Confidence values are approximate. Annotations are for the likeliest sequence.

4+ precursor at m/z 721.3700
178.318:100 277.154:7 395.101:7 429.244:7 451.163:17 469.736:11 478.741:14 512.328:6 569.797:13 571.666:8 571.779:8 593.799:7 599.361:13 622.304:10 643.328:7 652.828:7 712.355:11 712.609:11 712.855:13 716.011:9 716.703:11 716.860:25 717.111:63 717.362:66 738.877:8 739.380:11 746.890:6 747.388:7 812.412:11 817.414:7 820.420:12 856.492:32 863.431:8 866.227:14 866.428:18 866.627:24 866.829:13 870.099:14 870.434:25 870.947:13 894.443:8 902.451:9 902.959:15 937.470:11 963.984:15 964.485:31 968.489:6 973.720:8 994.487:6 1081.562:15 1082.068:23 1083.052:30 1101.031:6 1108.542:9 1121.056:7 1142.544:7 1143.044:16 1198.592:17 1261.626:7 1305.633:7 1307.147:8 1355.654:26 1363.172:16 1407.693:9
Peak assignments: 469.736 -> y7^2, 478.741 -> b9^2, 512.328 -> c4, 571.779 -> b10^2, 599.361 -> c5, 622.304 -> b11^2, 716.860 -> p-H2O^4, 717.111 -> p-NH3^4, 717.362 -> p-NH3^4 isotope, 738.877 -> z12^2, 739.380 -> z12^2 isotope, 746.890 -> y12^2, 747.388 -> y12^2 isotope, 812.412 -> z13^2, 820.420 -> y13^2, 870.947 -> y14^2, 937.470 -> b16^2, 963.984 -> y15^2, 964.485 -> y15^2 isotope, 994.487 -> z8+H, 1142.544 -> b10, 1143.044 -> z19^2, 1198.592 -> c20^2, 1355.654 -> z23^2, 1363.172 -> c23^2, 1407.693 -> c12
Candidate peptides: {"RQPISTGSEWTFELIQAYDREISR": "90%"}
PTMs: none
Formula: C127H196N36O41
Precursor mass error: +5.2 ppm
Cleavages seen: 11 of 23
Measured neutral mass: 2881.451 Da
Residues whose order the peaks leave open: Q2-I4, T6-E9, E13-Q16, Y18-R20, E21-S23

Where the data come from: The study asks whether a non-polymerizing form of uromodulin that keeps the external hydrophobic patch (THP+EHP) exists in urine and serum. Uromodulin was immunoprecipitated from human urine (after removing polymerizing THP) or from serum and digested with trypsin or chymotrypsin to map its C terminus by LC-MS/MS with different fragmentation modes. The protease used was trypsin. Fragmentation method: EThcD.